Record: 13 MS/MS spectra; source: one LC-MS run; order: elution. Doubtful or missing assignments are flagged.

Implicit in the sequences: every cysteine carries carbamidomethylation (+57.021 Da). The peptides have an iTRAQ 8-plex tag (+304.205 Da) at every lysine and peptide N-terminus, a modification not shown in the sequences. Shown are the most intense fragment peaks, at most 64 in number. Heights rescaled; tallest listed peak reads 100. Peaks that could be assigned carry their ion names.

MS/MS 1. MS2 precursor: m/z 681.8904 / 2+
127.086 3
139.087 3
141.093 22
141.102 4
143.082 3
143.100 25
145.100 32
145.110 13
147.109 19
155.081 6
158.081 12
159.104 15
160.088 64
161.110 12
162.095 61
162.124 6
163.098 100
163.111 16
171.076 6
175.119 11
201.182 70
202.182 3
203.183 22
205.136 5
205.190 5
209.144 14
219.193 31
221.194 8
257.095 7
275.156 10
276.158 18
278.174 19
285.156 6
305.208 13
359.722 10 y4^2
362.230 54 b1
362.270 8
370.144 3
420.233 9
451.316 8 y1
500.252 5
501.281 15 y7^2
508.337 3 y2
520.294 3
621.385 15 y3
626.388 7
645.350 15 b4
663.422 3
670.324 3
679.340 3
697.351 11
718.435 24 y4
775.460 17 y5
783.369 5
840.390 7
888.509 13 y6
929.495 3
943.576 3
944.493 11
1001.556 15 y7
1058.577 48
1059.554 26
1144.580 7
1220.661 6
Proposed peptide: GP(ox)P(ox)GPP(ox)GK
Posterior probability: 75%

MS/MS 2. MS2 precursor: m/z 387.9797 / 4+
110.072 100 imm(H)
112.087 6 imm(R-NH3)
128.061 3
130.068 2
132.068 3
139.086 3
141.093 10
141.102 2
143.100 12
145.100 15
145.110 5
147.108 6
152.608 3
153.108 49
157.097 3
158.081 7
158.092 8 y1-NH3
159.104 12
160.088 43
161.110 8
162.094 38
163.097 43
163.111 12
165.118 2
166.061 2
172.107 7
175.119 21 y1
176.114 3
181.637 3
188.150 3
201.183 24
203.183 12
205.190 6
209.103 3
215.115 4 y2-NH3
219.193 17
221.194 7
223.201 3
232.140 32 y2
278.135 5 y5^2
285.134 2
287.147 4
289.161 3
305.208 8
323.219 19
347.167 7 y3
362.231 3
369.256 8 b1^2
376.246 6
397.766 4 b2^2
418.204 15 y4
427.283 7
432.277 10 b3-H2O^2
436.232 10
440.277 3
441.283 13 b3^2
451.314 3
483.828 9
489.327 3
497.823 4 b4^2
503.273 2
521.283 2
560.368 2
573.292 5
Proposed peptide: KGSLHAN(deam)GR
Posterior probability: 99%

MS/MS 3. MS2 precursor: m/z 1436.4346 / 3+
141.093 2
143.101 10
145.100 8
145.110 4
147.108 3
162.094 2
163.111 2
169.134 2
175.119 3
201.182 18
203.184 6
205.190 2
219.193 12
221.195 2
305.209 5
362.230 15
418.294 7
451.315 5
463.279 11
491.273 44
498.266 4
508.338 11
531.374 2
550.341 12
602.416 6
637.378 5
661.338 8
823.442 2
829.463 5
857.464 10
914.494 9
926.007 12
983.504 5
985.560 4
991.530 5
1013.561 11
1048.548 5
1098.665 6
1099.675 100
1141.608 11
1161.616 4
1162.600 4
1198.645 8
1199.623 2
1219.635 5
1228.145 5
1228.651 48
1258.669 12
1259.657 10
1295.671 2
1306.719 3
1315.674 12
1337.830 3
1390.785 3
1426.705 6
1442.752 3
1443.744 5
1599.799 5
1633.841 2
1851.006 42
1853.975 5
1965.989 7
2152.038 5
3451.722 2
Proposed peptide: unassigned

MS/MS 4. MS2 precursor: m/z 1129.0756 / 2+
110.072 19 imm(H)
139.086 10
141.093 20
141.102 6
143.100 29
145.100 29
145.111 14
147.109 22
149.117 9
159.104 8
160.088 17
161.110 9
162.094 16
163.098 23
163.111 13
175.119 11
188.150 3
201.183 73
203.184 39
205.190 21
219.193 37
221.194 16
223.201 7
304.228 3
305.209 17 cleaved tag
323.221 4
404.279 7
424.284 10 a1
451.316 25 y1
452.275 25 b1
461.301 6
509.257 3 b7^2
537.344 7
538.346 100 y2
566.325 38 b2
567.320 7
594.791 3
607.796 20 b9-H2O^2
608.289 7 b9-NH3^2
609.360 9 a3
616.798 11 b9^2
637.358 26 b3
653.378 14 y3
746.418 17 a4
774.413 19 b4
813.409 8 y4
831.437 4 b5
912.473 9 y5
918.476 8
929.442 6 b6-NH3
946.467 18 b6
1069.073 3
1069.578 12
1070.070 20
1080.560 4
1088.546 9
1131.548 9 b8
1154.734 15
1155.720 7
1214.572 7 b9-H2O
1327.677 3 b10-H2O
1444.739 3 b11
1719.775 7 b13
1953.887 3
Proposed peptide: FNAHGDANTIVCN(deam)SK
Posterior probability: 99%

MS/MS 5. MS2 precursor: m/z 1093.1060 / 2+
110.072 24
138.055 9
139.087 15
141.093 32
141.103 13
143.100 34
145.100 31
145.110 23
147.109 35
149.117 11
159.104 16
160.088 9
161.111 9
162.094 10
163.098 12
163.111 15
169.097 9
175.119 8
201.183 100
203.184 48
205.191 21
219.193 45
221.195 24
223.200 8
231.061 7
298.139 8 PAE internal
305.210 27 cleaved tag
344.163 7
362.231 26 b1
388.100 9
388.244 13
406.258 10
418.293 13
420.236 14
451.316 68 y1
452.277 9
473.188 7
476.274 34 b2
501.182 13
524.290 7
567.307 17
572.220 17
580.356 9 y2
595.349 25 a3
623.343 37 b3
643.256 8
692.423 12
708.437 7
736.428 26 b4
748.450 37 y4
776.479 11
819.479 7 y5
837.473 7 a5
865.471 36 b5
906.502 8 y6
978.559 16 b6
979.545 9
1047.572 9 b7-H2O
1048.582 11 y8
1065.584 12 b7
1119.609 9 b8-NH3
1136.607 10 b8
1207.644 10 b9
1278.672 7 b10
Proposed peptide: GNFLELSAAASAPAEK picked at isotope +1
Posterior probability: 99%

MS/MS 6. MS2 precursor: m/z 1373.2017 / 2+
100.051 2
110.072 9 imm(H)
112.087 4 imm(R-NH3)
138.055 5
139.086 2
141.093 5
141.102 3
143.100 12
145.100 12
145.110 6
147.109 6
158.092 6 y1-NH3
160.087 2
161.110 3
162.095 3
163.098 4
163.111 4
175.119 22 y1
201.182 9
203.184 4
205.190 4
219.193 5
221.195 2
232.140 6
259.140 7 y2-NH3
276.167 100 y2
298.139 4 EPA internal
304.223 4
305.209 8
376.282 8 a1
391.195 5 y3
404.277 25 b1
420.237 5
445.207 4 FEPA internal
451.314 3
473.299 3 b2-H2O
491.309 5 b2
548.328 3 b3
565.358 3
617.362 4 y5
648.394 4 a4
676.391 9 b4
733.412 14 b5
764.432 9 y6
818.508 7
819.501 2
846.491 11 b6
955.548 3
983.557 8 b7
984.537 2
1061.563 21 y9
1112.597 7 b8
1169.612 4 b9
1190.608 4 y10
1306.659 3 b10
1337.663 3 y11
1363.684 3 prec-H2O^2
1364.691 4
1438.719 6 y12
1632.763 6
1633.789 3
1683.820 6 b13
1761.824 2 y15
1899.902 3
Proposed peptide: VSGQGLHEGHTFEPAEFIIDTR picked at isotope +1
Posterior probability: 99%

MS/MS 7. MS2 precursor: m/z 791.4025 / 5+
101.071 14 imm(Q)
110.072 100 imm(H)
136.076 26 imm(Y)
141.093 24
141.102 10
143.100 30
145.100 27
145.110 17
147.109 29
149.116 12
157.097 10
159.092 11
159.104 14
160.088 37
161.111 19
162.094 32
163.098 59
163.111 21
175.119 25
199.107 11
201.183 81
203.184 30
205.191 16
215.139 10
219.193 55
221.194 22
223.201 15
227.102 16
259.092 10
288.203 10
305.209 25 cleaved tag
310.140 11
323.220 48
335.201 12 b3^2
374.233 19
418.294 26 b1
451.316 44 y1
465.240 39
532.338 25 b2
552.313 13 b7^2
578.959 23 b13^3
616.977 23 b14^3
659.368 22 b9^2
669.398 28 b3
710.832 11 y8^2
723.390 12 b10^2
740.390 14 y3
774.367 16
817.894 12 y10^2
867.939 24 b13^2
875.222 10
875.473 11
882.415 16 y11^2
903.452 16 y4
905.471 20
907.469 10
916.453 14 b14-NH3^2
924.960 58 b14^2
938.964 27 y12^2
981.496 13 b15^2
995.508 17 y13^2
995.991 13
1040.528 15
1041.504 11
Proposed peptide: LNHPVTHVDQSSDNIIIETLNHEHYECK picked at isotope +2
Posterior probability: 99%

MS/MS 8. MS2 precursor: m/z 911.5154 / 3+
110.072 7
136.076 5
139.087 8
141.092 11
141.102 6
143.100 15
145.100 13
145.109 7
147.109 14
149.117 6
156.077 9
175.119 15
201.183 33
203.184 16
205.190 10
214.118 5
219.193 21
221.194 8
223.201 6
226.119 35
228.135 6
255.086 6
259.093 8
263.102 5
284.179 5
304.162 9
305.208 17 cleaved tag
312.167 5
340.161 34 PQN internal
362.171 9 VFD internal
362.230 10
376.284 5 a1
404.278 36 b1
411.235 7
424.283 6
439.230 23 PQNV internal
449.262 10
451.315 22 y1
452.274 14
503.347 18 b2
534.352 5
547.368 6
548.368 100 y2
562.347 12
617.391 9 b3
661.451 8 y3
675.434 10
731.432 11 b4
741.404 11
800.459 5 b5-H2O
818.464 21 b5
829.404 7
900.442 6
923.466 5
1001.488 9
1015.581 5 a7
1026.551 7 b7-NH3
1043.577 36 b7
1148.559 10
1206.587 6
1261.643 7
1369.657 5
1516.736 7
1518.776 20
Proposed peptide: VVNNSPQPQNVVFDVQIPK picked at isotope +2
Posterior probability: 90%

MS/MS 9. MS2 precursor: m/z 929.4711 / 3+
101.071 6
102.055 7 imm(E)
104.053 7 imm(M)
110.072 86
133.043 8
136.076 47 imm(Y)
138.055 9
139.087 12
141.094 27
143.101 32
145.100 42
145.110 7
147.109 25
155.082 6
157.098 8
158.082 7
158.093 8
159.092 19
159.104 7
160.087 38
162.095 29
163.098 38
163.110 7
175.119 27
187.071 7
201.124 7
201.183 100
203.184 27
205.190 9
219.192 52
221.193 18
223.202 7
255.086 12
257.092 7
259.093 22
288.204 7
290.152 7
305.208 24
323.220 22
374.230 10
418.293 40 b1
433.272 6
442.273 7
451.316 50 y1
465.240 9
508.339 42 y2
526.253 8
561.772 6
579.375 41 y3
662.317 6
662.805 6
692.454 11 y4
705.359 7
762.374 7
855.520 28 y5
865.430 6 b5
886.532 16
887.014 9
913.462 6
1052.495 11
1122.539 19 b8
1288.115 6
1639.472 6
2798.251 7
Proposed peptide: IM(ox)NGEADAMSLDGGFVYIAGK picked at isotope +3
Posterior probability: 90%

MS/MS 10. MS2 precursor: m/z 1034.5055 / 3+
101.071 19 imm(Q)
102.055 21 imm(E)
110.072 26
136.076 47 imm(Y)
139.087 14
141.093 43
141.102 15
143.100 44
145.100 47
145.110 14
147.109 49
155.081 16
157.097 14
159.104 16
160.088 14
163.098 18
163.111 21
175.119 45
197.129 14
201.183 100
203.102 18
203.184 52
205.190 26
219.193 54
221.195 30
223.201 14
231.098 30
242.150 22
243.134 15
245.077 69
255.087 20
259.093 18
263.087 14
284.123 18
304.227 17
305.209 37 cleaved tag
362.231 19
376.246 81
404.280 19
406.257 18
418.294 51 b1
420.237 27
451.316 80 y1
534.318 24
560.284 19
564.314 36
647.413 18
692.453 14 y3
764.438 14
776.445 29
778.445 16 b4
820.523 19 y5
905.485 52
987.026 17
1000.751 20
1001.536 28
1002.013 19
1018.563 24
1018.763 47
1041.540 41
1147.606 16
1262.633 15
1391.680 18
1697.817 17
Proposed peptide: LCSLLDSEDYN(deam)TCEGAFGALQK picked at isotope +1
Posterior probability: 35%
Lower-ranked matches: LCSLLDSEDYNTCEGAFGALQK picked at isotope +2 (10%)
A deamidated peptide is hard to tell from a heavier isotope of the unmodified one.

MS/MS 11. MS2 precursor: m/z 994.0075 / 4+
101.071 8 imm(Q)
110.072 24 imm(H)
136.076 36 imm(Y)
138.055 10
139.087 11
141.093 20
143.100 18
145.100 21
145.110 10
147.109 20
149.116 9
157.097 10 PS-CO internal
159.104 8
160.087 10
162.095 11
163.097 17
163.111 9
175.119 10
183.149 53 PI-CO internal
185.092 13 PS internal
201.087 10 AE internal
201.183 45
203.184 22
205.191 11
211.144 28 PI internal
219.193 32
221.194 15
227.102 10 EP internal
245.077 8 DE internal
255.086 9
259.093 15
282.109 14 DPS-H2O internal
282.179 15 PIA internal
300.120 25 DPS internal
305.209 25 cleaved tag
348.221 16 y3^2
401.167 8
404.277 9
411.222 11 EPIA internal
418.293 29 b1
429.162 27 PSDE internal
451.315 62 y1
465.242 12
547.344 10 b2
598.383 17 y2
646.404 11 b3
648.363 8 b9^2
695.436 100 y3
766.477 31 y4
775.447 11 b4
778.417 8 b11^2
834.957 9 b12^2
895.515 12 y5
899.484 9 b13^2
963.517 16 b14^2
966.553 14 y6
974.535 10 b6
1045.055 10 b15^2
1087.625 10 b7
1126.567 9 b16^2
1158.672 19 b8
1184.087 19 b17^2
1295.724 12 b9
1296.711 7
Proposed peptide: IEVEQALAHPYLEQYYDPSDEPIAEAPFK picked at isotope +2
Posterior probability: 99%

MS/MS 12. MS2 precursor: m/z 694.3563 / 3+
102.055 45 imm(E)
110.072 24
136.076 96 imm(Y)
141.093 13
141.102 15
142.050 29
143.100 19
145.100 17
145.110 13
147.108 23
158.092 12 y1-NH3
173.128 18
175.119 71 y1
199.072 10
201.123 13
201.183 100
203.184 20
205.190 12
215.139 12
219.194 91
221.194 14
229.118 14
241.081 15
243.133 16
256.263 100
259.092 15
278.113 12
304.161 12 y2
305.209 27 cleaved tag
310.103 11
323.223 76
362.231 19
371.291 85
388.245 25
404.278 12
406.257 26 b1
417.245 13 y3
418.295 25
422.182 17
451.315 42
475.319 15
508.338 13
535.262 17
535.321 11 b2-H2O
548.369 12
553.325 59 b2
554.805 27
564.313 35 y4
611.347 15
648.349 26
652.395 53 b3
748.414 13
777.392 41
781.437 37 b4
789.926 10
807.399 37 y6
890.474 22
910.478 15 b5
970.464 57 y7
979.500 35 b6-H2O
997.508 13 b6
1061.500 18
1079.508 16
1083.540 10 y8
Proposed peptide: TFVEESIYNEFLER picked at isotope +1
Posterior probability: 99%

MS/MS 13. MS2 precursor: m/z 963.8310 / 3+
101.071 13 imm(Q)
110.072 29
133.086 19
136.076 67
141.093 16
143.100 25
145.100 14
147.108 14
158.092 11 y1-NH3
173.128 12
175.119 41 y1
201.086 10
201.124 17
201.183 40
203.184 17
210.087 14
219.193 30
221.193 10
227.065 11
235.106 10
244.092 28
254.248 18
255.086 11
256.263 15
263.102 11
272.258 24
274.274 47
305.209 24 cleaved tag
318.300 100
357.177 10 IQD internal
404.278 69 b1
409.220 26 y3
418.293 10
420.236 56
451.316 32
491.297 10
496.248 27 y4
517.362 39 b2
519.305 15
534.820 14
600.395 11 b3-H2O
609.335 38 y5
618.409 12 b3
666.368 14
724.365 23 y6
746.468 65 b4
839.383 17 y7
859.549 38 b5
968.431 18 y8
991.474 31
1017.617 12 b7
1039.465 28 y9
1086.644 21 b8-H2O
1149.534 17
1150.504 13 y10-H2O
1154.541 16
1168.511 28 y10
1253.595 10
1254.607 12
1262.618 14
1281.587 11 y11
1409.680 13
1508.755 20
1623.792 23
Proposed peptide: VLTQIGTSIQDFIEAEDDLSSFR picked at isotope +1
Posterior probability: 98%

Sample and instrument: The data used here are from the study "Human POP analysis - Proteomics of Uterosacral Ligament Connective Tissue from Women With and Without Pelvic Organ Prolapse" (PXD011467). The material is from Homo sapiens. Protein digestion was performed with trypsin. Run on Q Exactive.